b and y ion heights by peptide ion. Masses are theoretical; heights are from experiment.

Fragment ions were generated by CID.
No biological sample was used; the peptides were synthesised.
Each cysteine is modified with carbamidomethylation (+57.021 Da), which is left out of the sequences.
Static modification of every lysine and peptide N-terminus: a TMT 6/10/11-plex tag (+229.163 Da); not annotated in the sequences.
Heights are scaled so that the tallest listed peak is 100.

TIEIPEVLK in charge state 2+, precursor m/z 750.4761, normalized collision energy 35
331.218	1	b1
376.276	38	y1
444.302	18	b2
464.307	10	y6^2
489.360	17	y2
528.829	2	y7^2
573.345	27	b3
585.371	1	y8^2
588.428	18	y3
686.429	100	b4
717.471	7	y4
783.481	2	b5
814.524	97	y5
912.524	17	b6
927.608	37	y6
1011.592	13	b7
1056.650	15	y7
1124.676	15	b8
1169.734	1	y8

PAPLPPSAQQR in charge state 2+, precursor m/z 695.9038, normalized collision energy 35
327.223	2	b1
392.209	2	y7^2
398.260	51	b2
431.236	1	y3
495.313	5	b3
502.273	2	y4
589.305	2	y5
608.397	59	b4
686.358	15	y6
705.450	2	b5
783.411	56	y7
889.534	4	b7
896.495	3	y8
960.572	6	b8
993.548	100	y9
1064.585	9	y10
1088.630	5	b9
1216.689	8	b10

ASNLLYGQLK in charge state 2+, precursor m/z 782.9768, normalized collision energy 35
301.207	14	b1
376.276	53	y1
388.239	11	b2
475.797	2	y6^2
489.360	32	y2
502.282	36	b3
615.366	67	b4
617.418	17	y3
674.440	95	y4
728.450	100	b5
837.503	93	y5
891.514	56	b6
948.535	14	b7
950.587	55	y6
1063.671	18	y7
1076.594	31	b8
1177.714	13	y8
1189.678	30	b9
1264.746	26	y9

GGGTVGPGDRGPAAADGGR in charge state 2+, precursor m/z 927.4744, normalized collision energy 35
287.192	1	b1
289.162	39	y3
344.213	2	b2
386.191	1	y9^2
401.235	4	b3
404.189	2	y4
464.241	1	y10^2
475.226	2	y5
502.282	17	b4
542.291	1	b10^2
546.263	2	y6
601.351	21	b5
619.328	1	b12^2
627.303	2	y14^2
654.847	1	b13^2
658.372	18	b6
676.837	3	y15^2
690.365	2	b14^2
714.353	5	y8
725.884	3	b15^2
727.361	2	y16^2
755.425	3	b7
771.374	32	y9
783.397	31	b16^2
784.382	16	y18^2
811.908	1	b17^2
812.446	6	b8
840.419	15	b18^2
927.473	3	y10
1042.502	2	y11
1083.574	9	b10
1140.596	3	b11
1196.577	1	y13
1237.649	2	b12
1253.598	2	y14
1308.686	2	b13
1379.723	2	b14
1450.760	4	b15
1565.787	100	b16
1679.830	4	b18

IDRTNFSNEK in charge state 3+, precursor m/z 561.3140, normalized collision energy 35
188.642	4	y1^2
307.695	11	b3^2
343.254	11	b1
358.219	7	b4^2
376.276	80	y1
415.240	24	b5^2
427.234	2	y5^2
458.281	69	b2
488.774	24	b6^2
505.318	53	y2
532.290	40	b7^2
534.780	2	y7^2
589.312	44	b8^2
612.830	100	y8^2
614.382	13	b3
619.361	60	y3
653.833	42	b9^2
670.344	27	y9^2
706.393	67	y4
715.430	4	b4
829.473	2	b5
853.462	11	y5
967.505	9	y6
1063.573	4	b7
1068.552	11	y7
1306.659	4	b9

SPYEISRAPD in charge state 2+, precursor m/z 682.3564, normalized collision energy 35
231.098	10	y2
302.135	3	y3
317.202	28	b1
329.680	1	y6^2
414.255	1	b2
458.236	3	y4
524.259	7	y9^2
531.793	100	b7^2
545.268	12	y5
567.311	32	b8^2
577.318	12	b3
615.838	18	b9^2
658.352	31	y6
706.361	40	b4
787.394	6	y7
819.445	21	b5
906.477	9	b6
950.458	4	y8
1047.510	72	y9
1062.578	2	b7
1133.615	2	b8

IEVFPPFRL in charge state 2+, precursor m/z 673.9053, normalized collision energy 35
288.203	1	y2
315.192	11	y5^2
343.254	19	b1
472.297	51	b2
532.324	4	y4
571.365	48	b3
608.358	43	b8^2
629.377	51	y5
718.434	100	b4
776.445	34	y6
815.486	7	b5
875.514	41	y7
1004.556	55	y8
1059.608	9	b7

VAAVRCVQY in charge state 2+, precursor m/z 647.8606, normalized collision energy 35
310.140	3	y2
329.239	14	b1
363.745	12	b5^2
400.276	11	b2
443.760	11	b6^2
471.313	15	b3
493.294	8	b7^2
557.324	100	b8^2
569.239	3	y4
570.381	17	b4
725.340	6	y5
726.482	5	b5
824.408	8	y6
895.445	13	y7
966.483	59	y8
985.581	8	b7
1113.640	2	b8